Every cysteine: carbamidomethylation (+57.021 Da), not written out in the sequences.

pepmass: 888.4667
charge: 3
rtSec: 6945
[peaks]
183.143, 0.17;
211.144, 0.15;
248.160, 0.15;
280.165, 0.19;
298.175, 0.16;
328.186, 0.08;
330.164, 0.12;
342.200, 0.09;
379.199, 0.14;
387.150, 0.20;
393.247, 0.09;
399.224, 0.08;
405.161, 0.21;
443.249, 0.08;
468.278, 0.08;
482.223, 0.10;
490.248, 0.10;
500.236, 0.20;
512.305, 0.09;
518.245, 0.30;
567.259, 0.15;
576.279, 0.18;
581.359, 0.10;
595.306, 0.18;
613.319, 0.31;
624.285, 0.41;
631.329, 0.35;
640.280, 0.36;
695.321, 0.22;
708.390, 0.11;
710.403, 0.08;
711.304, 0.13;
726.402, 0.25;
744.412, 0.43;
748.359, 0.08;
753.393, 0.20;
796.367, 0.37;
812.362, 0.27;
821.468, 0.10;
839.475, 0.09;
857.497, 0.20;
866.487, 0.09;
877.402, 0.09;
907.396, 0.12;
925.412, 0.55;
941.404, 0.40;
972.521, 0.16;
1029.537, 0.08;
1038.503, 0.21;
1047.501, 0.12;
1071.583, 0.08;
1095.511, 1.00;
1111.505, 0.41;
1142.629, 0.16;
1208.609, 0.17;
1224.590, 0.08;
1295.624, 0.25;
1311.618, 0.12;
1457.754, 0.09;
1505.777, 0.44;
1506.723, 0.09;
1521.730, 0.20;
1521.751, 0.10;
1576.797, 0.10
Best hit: STSEILLLDVAPLSLGIETAGGM[Oxidation]MTK
Conf.: 55%
Next best: STSEILLLDVAP[Oxidation]LSLGIETAGGMMTK (prob. 40%)
These differ only in where the modification sits.
Protein match: Heat shock protein 70 (SMACR_08900, A0A8S8ZGZ7)
Measured neutral mass: 2662.378 Da
Assigned peaks (first sequence): 211.144 internal PL, 248.160 y2, 280.165 internal PLS-H2O, 298.175 internal PLS, 328.186 internal LDV, 330.164 internal SEI, 342.200 internal LLD, 379.199 y3, 387.150 b4-H2O, 399.224 internal LDVA, 405.161 b4, 443.249 internal SEIL, 468.278 internal PLSLG, 490.248 a5, 500.236 b5-H2O, 518.245 b5, 576.279 y6-CH4SO, 613.319 b6-H2O, 631.329 b6, 640.280 y6, 711.304 y7, 726.402 b7-H2O, 744.412 b7, 748.359 y8-CH4SO, 812.362 y8, 839.475 b8-H2O, 857.497 b8, 877.402 y9-CH4SO, 941.404 y9, 972.521 b9, 1071.583 b10, 1111.505 y11, 1142.629 b11, 1224.590 y12, 1311.618 y13, 1457.754 y15-CH4SO, 1521.751 y15

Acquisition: Species sampled: Sordaria macrospora. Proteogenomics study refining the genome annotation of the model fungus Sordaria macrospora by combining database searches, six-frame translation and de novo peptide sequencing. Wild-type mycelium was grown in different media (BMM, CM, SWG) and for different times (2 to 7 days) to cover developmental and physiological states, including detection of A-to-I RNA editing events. Sample details: strain: R19027 (wild type); genotype: wild type; genome: PRJNA391581; material: mycelium; time: 7 days; medium: BMM liquid medium; method: trypsin digestion, pH 8. Protein cleavage by trypsin.